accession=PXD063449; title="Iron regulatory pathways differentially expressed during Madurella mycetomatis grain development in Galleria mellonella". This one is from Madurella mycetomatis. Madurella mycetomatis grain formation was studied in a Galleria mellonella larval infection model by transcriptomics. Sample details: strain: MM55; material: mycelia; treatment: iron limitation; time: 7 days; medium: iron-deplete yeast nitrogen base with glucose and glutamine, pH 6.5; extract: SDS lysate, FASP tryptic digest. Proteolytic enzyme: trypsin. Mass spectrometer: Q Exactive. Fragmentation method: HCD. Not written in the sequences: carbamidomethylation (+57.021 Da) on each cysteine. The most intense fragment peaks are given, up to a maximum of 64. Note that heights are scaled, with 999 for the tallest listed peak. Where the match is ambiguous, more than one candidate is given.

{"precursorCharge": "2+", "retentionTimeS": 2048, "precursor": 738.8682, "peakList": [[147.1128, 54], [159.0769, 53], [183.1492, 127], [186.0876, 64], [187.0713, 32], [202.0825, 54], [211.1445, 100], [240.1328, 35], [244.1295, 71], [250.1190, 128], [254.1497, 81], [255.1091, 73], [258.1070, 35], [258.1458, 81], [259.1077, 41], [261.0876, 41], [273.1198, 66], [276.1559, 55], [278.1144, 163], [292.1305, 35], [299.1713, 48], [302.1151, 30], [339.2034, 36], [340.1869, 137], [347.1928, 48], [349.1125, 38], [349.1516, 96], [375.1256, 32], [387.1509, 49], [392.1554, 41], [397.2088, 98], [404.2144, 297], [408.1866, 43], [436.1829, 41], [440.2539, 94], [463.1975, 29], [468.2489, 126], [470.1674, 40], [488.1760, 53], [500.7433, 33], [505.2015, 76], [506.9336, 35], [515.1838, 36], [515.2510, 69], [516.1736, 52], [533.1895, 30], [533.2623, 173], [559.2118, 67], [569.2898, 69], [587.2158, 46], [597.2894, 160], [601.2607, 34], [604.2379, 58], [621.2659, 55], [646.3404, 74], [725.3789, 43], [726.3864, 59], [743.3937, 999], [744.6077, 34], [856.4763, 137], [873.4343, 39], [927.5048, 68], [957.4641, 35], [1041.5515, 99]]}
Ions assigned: 147.1128 [y1] | 159.0769 [b2] | 183.1492 [int IP-CO] | 186.0876 [int NA] | 187.0713 [int EG] | 202.0825 [int SN] | 211.1445 [int IP] | 250.1190 [int NY-CO] | 255.1091 [b3-H2O] | 258.1070 [int EGA] | 258.1458 [y2-H2O] | 273.1198 [b3] | 276.1559 [y2] | 278.1144 [int NY] | 299.1713 [int NAI] | 340.1869 [int PLE] | 347.1928 [y3] | 349.1516 [int YNA] | 387.1509 [int EGAE] | 392.1554 [int NYN] | 397.2088 [int PLEG] | 404.2144 [y4] | 408.1866 [a4] | 436.1829 [b4] | 463.1975 [int NYNA] | 468.2489 [int PLEGA] | 515.2510 [y5-H2O] | 533.2623 [y5] | 597.2894 [int PLEGAE] | 604.2379 [b6-NH3] | 621.2659 [b6] | 646.3404 [y6] | 725.3789 [y7-H2O] | 743.3937 [y7] | 856.4763 [y8] | 1041.5515 [y10]
Rank 1: ASNYNAIPLEGAEK
Confidence: 99%
Modifications: none
Chemical formula: C64H101N17O23
Calculated monoisotopic mass: 1475.7256 Da
Precursor mass error: -2.6 ppm
Cleavages seen: 11 of 13
Protein match: phosphoserine transaminase (MMYC01_208577, A0A175W2P4)
Organism: Madurella mycetomatis
Order not fixed by the main ion series: A1-S2, N5-A6